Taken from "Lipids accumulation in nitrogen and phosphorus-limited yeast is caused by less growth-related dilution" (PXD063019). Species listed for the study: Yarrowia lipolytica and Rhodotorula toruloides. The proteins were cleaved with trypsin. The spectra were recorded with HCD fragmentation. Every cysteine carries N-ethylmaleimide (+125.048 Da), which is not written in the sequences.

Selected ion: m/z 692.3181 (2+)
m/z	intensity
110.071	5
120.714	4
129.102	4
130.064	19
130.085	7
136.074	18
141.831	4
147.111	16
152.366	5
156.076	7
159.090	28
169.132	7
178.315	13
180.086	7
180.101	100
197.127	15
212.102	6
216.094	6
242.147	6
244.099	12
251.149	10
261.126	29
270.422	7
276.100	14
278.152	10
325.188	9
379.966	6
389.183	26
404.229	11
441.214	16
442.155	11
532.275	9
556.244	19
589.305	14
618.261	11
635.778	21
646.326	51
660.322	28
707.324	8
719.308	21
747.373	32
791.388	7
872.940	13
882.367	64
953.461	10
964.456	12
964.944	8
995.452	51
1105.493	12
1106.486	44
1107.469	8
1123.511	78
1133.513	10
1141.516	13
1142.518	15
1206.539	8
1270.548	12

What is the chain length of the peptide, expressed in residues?
10 residues long.

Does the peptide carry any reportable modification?
Yep: oxidation on M2.

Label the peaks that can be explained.
y1 at 147.11, y2 at 278.15, y3 at 441.21, y4 at 556.24, y5 at 719.31, y6 at 882.37, y7 at 995.45, y8 at 1123.51, y9 at 1270.55, y9^2 at 635.78, b2 at 261.13, b3 at 389.18, b8 at 1106.49, y1-H2O at 129.10, y1-NH3 at 130.09, y8-H2O at 1105.49, b2-CH4SO at 197.13, b3-CH4SO at 325.19, p-CH4SO^2 at 660.32, internal QL at 242.15, internal M(ox)Q at 276.10, immonium Y at 136.07

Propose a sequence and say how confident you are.
IM(ox)QLYYDYMK (near certain)

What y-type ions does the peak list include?
y1, y2, y3, y4, y5, y6, y7, y8 and y9.